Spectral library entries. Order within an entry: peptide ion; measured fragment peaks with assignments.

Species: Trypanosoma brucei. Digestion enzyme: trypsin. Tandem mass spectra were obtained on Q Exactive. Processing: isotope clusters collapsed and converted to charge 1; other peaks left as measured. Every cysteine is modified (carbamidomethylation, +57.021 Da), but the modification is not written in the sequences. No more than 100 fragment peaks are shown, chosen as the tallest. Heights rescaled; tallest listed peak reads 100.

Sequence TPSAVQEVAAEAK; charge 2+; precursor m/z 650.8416
mz[101.072]=16 "Imm-Q"
mz[102.056]=20 "Imm-E"
mz[110.072]=23
mz[120.081]=16
mz[129.103]=53 "y1-H2O"
mz[130.066]=21
mz[130.087]=23 "y1-NH3"
mz[131.082]=8 "SA-CO internal"
mz[136.076]=60
mz[147.113]=49 "y1"
mz[155.082]=8
mz[157.098]=9 "PS-CO internal"
mz[157.134]=98
mz[158.092]=10
mz[159.077]=13 "SA internal"
mz[159.092]=31
mz[169.061]=8
mz[171.113]=75 "a2"
mz[175.120]=24
mz[183.149]=7
mz[185.093]=23 "PS internal"
mz[185.129]=58
mz[186.088]=36
mz[187.144]=28
mz[199.108]=60 "b2"
mz[200.139]=10 "y2-H2O"
mz[201.088]=12 "AE internal"
mz[201.124]=11 "y2-NH3"
mz[215.139]=14
mz[218.150]=58 "y2"
mz[228.134]=10 "VQ internal"
mz[230.080]=7
mz[238.119]=20 "PSA-H2O internal"
mz[240.135]=9
mz[241.083]=10
mz[243.135]=13
mz[246.156]=13
mz[246.181]=17
mz[256.130]=27 "PSA internal"
mz[259.092]=11
mz[268.130]=25 "b3-H2O"
mz[272.124]=11 "AAE internal"
mz[285.156]=17
mz[286.139]=22 "b3"
mz[311.172]=9
mz[314.173]=11
mz[327.203]=14
mz[329.183]=25 "y3-H2O"
mz[339.167]=39 "b4-H2O"
mz[347.194]=13 "y3"
mz[355.198]=19 "PSAV internal"
mz[357.177]=61 "b4"
mz[375.226]=11
mz[411.186]=10
mz[414.214]=10 "y8-H2O(2+)"
mz[418.231]=33 "y4"
mz[428.253]=11 "a5"
mz[438.237]=12 "b5-H2O"
mz[456.246]=21 "b5"
mz[482.219]=9
mz[488.308]=17
mz[489.267]=46 "y5"
mz[499.242]=9
mz[560.279]=65
mz[588.336]=35 "y6"
mz[603.333]=14
mz[628.298]=8
mz[641.840]=10 "precursor-H2O(2+)"
mz[659.349]=40
mz[665.299]=9
mz[674.375]=15
mz[699.352]=9
mz[713.347]=16 "b7"
mz[717.379]=50 "y7"
mz[774.374]=13
mz[788.415]=32
mz[798.394]=7
mz[812.412]=7 "b8"
mz[817.413]=18
mz[822.401]=7
mz[823.416]=8
mz[825.390]=7
mz[827.431]=12 "y8-H2O"
mz[828.412]=42 "y8-NH3"
mz[845.438]=100 "y8"
mz[859.453]=44
mz[902.494]=9
mz[930.497]=9
mz[944.507]=71 "y9"
mz[988.498]=34
mz[1015.547]=55 "y10"
mz[1077.510]=15
mz[1086.515]=7
mz[1099.531]=7
mz[1102.577]=93 "y11"
mz[1117.538]=41
mz[1181.615]=7 "y12-H2O"
mz[1199.631]=83 "y12"
mz[1283.652]=15
mz[1300.677]=67 "precursor"
Reliability: 99%

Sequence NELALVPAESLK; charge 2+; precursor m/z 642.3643
mz[101.071]=7
mz[102.055]=16 "Imm-E"
mz[106.051]=2
mz[110.072]=11
mz[112.087]=1
mz[115.087]=2
mz[120.081]=19
mz[129.066]=3
mz[129.103]=27 "y1-H2O"
mz[130.065]=2
mz[130.086]=7 "y1-NH3"
mz[136.076]=29
mz[141.103]=2 "PA-CO internal"
mz[145.097]=1
mz[147.113]=13 "y1"
mz[155.082]=1
mz[155.118]=2
mz[157.061]=2
mz[157.134]=1 "LA-CO internal"
mz[158.093]=2
mz[159.077]=4
mz[159.092]=4
mz[169.097]=6 "PA internal"
mz[169.134]=2 "VP-CO internal"
mz[171.077]=2
mz[171.091]=2
mz[171.112]=4
mz[173.092]=4
mz[173.128]=8 "SL-CO internal"
mz[175.120]=16
mz[181.060]=2
mz[181.097]=1
mz[183.113]=2 "SL-H2O internal"
mz[185.057]=4
mz[185.092]=3
mz[185.128]=5 "LA internal"
mz[185.165]=5 "LV-CO internal"
mz[187.144]=5
mz[197.128]=3 "VP internal"
mz[199.072]=9
mz[199.181]=1
mz[201.123]=8 "SL internal"
mz[213.160]=2 "LV internal"
mz[215.139]=10 "EL-CO internal"
mz[216.098]=33 "a2"
mz[225.123]=2 "EL-H2O internal"
mz[226.082]=13 "b2-H2O"
mz[229.118]=2
mz[231.097]=1
mz[240.135]=1
mz[243.134]=2 "EL internal"
mz[244.093]=63 "b2"
mz[247.108]=4
mz[256.129]=3
mz[260.197]=4 "y2"
mz[265.119]=4
mz[272.171]=3
mz[284.196]=3 "ALV internal"
mz[298.140]=17 "PAE internal"
mz[298.212]=5 "LAL internal"
mz[312.154]=3 "ESL-H2O internal"
mz[322.138]=2
mz[329.182]=3 "a3"
mz[330.168]=2 "ESL internal"
mz[339.166]=5 "b3-H2O"
mz[340.151]=5 "b3-NH3"
mz[347.229]=8 "y3"
mz[351.202]=2
mz[357.178]=46 "b3"
mz[367.160]=2
mz[383.196]=1
mz[385.172]=7 "PAES internal"
mz[411.187]=7 "b4-NH3"
mz[428.212]=15 "b4"
mz[432.257]=2
mz[447.256]=6
mz[470.260]=4
mz[476.273]=1 "y4"
mz[480.247]=4
mz[498.255]=5 "PAESL internal"
mz[516.265]=2
mz[547.317]=1
mz[590.322]=2
mz[594.844]=1
mz[626.347]=2 "y6-H2O"
mz[632.375]=2
mz[633.364]=3 "precursor-H2O(2+)"
mz[633.842]=2
mz[644.362]=100 "y6"
mz[674.338]=2
mz[743.431]=37 "y7"
mz[812.425]=2
mz[839.474]=4
mz[856.515]=33 "y8"
mz[927.555]=43 "y9"
mz[929.542]=1
mz[931.301]=1
mz[1015.471]=1
mz[1040.640]=10 "y10"
mz[1041.630]=5
Reliability: 99%

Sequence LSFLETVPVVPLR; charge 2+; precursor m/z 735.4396
mz[102.056]=1 "Imm-E"
mz[120.081]=38 "Imm-F"
mz[129.103]=3
mz[130.066]=4
mz[133.061]=4
mz[136.076]=8
mz[147.113]=1
mz[159.092]=5
mz[170.060]=1
mz[173.129]=3 "a2"
mz[175.119]=7 "y1"
mz[183.113]=2 "b2-H2O"
mz[185.165]=1
mz[186.088]=1
mz[197.129]=1 "VP internal"
mz[199.180]=3
mz[201.124]=4 "b2"
mz[204.098]=1
mz[207.113]=1 "SF-CO internal"
mz[215.139]=1 "LE-CO internal"
mz[233.165]=5 "FL-CO internal"
mz[235.108]=3 "SF internal"
mz[239.113]=3
mz[243.134]=4 "LE internal"
mz[261.160]=4 "FL internal"
mz[277.117]=1
mz[296.197]=2 "VPV internal"
mz[312.156]=1
mz[326.170]=3
mz[330.181]=18 "b3-H2O"
mz[340.727]=1 "y6(2+)"
mz[348.192]=10 "b3"
mz[365.218]=1
mz[368.229]=5 "y3-NH3"
mz[385.257]=10 "y3"
mz[433.281]=1 "a4"
mz[443.261]=1
mz[459.222]=1
mz[461.275]=1 "b4"
mz[473.238]=1
mz[477.235]=3 "SFLE internal"
mz[484.325]=1 "y4"
mz[516.290]=4
mz[560.272]=3
mz[572.309]=3 "b5-H2O"
mz[595.283]=4
mz[629.373]=4
mz[655.339]=2
mz[659.348]=1
mz[673.360]=2 "b6-H2O"
mz[680.446]=100 "y6"
mz[682.850]=1
mz[698.358]=1
mz[772.414]=2
mz[776.436]=3
mz[779.515]=15 "y7"
mz[855.403]=2
mz[862.464]=8
mz[880.563]=31 "y8"
mz[961.534]=5
mz[991.582]=2
mz[1009.606]=28 "y9"
mz[1060.595]=1
mz[1122.691]=11 "y10"
mz[1245.661]=3
mz[1269.738]=1
Reliability: 99%